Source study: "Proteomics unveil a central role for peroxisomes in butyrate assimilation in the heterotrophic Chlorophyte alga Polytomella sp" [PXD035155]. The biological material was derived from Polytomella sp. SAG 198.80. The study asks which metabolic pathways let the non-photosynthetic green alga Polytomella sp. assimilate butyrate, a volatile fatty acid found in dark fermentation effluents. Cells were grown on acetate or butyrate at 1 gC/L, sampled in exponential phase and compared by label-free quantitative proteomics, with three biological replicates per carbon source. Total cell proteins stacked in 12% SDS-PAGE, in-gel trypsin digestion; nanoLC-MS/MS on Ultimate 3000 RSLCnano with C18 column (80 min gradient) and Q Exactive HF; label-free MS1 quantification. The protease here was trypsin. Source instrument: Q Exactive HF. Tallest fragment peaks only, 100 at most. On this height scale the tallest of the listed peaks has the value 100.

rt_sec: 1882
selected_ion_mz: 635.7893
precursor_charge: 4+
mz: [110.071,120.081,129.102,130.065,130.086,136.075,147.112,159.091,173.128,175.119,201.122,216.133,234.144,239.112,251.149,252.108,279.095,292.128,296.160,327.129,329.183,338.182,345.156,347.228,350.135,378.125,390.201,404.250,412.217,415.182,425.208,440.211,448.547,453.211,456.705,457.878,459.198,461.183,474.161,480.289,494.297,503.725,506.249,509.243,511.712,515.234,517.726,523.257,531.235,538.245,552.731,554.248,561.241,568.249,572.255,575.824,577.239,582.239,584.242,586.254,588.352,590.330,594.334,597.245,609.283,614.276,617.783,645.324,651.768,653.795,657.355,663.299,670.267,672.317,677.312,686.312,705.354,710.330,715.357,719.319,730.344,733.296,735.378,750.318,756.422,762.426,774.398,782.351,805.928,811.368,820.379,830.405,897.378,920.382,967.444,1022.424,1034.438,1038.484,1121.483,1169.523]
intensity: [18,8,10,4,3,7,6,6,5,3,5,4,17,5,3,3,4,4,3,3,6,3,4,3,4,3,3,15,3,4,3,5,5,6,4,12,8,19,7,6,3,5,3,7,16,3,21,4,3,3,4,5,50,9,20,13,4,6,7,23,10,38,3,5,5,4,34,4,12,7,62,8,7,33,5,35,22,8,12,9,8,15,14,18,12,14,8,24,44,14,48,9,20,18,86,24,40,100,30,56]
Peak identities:
y1+: 147.112
y2+: 234.144
y3+: 347.228
y4+: 404.250
y5+: 590.330
y6+: 705.354
y7+: 820.379
y8+: 967.444
y9+: 1038.484
y10+: 1169.523
y11++: 653.795
y14++: 811.368
b2+: 201.122
b3+: 338.182
b5+: 509.243
b7+: 782.351
b9++: 503.725
b10+: 1121.483
b10++: 561.241
b11++: 617.783
b12++: 686.312
b12+++: 457.878
y1-H2O+: 129.102
y1-NH3+: 130.086
y2-H2O+: 216.133
b10-NH3++: 552.731
b12-H2O++: 677.312
a2+: 173.128
int(TH): 239.112
int(LH): 251.149
int(HN): 252.108
int(FDD): 378.125
int(DDWG): 474.161
immonium H: 110.071
immonium F: 120.081
immonium W: 159.091
Peptide: VTHNGLC(cam)HSDLHMAFDDWGISK (confidence 99%)
PTMs: carbamidomethylation on C7
Precursor error: -3.6 ppm
Protein match: Enoyl reductase (ER) domain-containing protein (PPAR00522_LOCUS15430, A0A7S0VAU5)